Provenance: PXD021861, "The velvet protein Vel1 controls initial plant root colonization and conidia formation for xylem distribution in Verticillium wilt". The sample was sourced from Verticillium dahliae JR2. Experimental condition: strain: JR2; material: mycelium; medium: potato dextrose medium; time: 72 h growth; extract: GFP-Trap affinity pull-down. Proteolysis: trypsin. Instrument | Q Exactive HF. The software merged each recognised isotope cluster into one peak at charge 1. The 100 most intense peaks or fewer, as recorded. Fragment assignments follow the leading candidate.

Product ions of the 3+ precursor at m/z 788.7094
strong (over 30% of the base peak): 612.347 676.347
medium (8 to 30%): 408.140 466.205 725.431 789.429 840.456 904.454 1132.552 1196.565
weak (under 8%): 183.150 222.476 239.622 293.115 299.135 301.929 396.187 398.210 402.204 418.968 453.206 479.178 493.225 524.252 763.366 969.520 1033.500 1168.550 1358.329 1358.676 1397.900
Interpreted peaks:
y4+: 466.205
y6+ +PI: 676.347
y8+ +DI: 904.454
y9+ +E: 1033.500
y10+ +Y: 1196.565
b15+: 1168.550
y6-CH4SO+: 612.347
y7-CH4SO+: 725.431
y8-CH4SO+: 840.456
b4-H2O+: 299.135
b5-H2O+: 396.187
int. YED: 408.140
int. AYED: 479.178
Top candidate: AASSPAAASGPASAAYEDIPISGM(ox)R
Reliability: 0.60
Neutral mass: 2363.106 Da